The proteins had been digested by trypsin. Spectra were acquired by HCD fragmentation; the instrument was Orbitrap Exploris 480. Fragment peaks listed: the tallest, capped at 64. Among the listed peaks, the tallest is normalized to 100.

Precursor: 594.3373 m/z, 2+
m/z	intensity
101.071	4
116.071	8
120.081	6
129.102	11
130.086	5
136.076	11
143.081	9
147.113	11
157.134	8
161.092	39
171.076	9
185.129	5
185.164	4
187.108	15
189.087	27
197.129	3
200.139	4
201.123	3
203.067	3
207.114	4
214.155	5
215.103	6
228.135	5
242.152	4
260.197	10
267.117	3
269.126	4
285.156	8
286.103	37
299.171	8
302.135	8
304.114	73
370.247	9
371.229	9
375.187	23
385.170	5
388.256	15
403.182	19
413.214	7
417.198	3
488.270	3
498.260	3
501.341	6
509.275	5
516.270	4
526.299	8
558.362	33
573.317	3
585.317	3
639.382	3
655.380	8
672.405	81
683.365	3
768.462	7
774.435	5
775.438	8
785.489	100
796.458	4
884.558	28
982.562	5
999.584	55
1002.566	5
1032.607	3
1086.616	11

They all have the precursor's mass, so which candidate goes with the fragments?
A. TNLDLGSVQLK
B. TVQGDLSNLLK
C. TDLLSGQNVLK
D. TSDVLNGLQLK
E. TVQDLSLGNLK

D
Matching the b and y ions to the spectrum gives 4 for A, 4 for B, 3 for C, 14 for D and 4 for E.

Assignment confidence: secure, 99%
Peak labels: 785.489 [y7+], 672.405 [y6+], 304.114 [b3+], 999.584 [y9+], 161.092 [a2+], 286.103 [b3-H2O+], 558.362 [y5+], 884.558 [y8+], 189.087 [b2+], 375.187 [a4+], 403.182 [b4+], 187.108 [internal-DV-CO], 388.256 [y3+], 129.102 [y1-H2O+], 147.113 [y1+], 1086.616 [y10+], 260.197 [y2+], 171.076 [b2-H2O+], 370.247 [y3-H2O+], 371.229 [y3-NH3+], 285.156 [internal-LNG], 299.171 [internal-GLQ], 655.380 [y6-NH3+], 302.135 [internal-SDV], 413.214 [internal-NGLQ], 768.462 [y7-NH3+], 501.341 [y4+], 215.103 [internal-DV], 385.170 [b4-H2O+], 130.086 [y1-NH3+], 982.562 [y9-NH3+], 214.155 [internal-LQ-CO], 228.135 [internal-LN], 516.270 [b5+], 101.071 [imm. Q], 200.139 [internal-LN-CO], 242.152 [internal-LQ], 488.270 [a5+], 203.067 [internal-SD], 498.260 [b5-H2O+]